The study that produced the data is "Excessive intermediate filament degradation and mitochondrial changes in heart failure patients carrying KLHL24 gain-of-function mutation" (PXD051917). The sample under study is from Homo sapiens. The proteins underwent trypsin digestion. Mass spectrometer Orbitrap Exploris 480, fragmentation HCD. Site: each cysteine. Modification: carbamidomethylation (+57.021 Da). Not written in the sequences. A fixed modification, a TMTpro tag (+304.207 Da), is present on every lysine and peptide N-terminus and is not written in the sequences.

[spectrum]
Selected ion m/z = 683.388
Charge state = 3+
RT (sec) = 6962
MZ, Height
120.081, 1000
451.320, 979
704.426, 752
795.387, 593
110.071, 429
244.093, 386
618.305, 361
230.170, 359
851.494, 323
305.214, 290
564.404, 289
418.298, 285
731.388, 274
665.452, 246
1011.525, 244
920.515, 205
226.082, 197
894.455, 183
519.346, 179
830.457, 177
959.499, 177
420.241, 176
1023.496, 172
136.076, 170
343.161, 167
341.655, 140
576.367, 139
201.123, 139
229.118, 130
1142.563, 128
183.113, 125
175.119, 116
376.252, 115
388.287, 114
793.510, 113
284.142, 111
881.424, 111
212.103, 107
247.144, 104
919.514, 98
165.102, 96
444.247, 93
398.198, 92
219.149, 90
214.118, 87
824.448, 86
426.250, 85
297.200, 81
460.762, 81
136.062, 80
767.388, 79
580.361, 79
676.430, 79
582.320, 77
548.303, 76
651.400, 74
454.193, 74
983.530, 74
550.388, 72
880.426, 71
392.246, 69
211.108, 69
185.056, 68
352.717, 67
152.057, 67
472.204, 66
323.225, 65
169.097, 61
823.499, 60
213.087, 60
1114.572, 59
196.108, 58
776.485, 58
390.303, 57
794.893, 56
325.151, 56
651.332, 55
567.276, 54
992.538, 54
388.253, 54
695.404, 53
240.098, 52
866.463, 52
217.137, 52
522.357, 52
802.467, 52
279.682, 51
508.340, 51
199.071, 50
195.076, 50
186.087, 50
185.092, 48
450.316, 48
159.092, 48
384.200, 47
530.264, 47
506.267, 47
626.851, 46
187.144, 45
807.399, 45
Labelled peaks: y1 +K (451.320) | y2 +L (564.404) | y3 +T (665.452) | y4 +Q (793.510) | b1 +L (418.298) | b2 +T (519.346) | b3 +G (576.367) | b4 +Q (704.426) | b5 +F (851.494) | b6 +C (1011.525) | b7 +M (1142.563) | y4-17 (776.485) | y4-18(2+) (388.253) | a1 (390.303) | a4 (676.430) | a5 (823.499) | a6 (983.530) | a7 (1114.572) | immonium F (120.081) | whole tag (305.214)
Matches:
1) LTGQFCMIQTLK [confident]
Calculated monoisotopic mass: 2047.1455 Da
Cleavages seen: 11 of 11
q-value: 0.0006